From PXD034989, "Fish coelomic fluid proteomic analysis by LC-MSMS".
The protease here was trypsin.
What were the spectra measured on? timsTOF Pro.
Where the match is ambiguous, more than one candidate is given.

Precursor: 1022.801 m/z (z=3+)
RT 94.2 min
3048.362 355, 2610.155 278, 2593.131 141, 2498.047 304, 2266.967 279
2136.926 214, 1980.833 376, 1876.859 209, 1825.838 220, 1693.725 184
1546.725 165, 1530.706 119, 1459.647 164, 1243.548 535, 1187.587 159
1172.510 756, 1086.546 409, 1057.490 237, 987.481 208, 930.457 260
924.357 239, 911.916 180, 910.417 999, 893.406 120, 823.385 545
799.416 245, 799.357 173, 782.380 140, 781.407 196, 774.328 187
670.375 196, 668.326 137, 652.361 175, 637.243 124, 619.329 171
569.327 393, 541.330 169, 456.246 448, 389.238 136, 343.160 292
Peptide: LNDILTEMGVTDAFSDTADFSGM(+15.99)TEELK
ID confidence: 99%
PTMs: oxidation on M23
Formula: C130H204N30O51S2
Theoretical neutral mass: 3065.3733 Da
Assigned peaks: 910.417 is y(8), 1172.510 is y(10), 823.385 is y(7), 1243.548 is y(11), 456.246 is b(4), 1086.546 is b(10), 569.327 is b(5), 1980.833 is y(18), 2498.047 is y(23), 343.160 is b(3), 930.457 is b(8), 799.416 is b(7), 1057.490 is y(9), 2136.926 is y(20), 1876.859 is b(18)-H2O, 987.481 is b(9), 781.407 is b(7)-H2O, 670.375 is b(6), 1693.725 is y(15), 652.361 is b(6)-H2O, 619.329 is y(5), 541.330 is a(5), 1187.587 is b(11), 2593.131 is y(24)-H2O, 389.238 is y(3)